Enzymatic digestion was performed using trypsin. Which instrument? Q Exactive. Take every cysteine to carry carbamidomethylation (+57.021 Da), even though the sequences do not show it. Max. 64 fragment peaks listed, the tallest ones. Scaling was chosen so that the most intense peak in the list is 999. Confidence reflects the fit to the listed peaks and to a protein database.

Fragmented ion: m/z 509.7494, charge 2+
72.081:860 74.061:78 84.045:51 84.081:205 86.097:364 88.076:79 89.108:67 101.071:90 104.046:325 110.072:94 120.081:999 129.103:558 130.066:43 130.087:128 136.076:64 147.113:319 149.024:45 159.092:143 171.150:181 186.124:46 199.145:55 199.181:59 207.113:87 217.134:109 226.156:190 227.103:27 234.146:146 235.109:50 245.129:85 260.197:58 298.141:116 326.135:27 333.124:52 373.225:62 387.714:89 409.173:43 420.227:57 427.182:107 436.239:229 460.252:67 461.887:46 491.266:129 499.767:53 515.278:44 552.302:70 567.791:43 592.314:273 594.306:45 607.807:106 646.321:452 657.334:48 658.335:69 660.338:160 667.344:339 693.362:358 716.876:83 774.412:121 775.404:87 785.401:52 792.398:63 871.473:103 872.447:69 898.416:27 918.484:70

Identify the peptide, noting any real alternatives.
1. [Gln->pyro-Glu]-QDVTTCALK - almost certain

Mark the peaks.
{"147.113": "y1", "260.197": "y2", "491.266": "y4", "592.314": "y5", "693.362": "y6", "326.135": "b3", "427.182": "b4", "129.103": "y1-H2O", "130.087": "y1-NH3", "774.412": "y7-H2O", "775.404": "y7-NH3", "387.714": "y7-H2O++", "409.173": "b4-H2O", "84.045": "a1", "298.141": "a3", "333.124": "int TCA", "72.081": "imm V", "74.061": "imm T", "84.081": "imm K-NH3", "86.097": "imm L/I", "101.071": "imm Q"}
Looks chimeric with: FPKPEWSK/2 at m/z 509.77, with y2 234.146, b2 245.129, b3 373.225, y3 420.227, y5 646.321, b6 785.401, y7 871.473